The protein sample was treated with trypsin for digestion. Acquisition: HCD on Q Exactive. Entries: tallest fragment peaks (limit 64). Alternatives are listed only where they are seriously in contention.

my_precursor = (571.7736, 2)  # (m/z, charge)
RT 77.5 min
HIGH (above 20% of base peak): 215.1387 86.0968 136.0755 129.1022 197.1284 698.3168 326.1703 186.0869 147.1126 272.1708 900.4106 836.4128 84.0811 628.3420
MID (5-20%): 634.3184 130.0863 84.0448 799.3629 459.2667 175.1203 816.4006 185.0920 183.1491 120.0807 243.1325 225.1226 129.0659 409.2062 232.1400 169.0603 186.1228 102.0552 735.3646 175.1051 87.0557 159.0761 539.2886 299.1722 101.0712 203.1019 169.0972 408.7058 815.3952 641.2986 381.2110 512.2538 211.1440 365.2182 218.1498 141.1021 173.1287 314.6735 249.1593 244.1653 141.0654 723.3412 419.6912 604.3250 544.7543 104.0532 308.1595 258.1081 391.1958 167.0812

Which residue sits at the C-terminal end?
K, that is, lysine.

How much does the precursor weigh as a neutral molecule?
It comes to 1141.533 Da, via (m/z − 1.00728) × 2.

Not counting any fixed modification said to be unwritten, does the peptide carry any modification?
Yes, the peptide bears oxidation on M7.

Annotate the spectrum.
{"y1+ +K": 147.1126, "y2+ +A": 218.1498, "y3+ +F": 365.2182, "y4+ +M[+15.9949]": 512.2538, "y5+ +E": 641.2986, "y6+ +G": 698.3168, "y7+ +T": 799.3629, "y8+ +T": 900.4106, "b2+ +EI": 243.1325, "y1-H2O+": 129.1022, "y1-NH3+": 130.0863, "y6-CH4SO+": 634.3184, "y7-CH4SO+": 735.3646, "y8-CH4SO+": 836.4128, "b2-H2O+": 225.1226, "b3-H2O+": 326.1703, "a1+": 102.0552, "a2+": 215.1387, "E-H2O immonium": 84.0448, "K-NH3 immonium": 84.0811, "L/I immonium": 86.0968, "M immonium": 104.0532, "F immonium": 120.0807}

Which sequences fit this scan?
EITTGEM[+15.9949]FAK
Confidence: 0.99

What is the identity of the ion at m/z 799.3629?
Peak m/z 799.3629 -> y7+: the last 7 residues (TGEMFAK), charge 1+.

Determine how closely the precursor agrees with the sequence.
The expected m/z is 571.7735, making the error +0.1 ppm.

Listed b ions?
b2.

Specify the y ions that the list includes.
y1, y2, y3, y4, y5, y6, y7 and y8.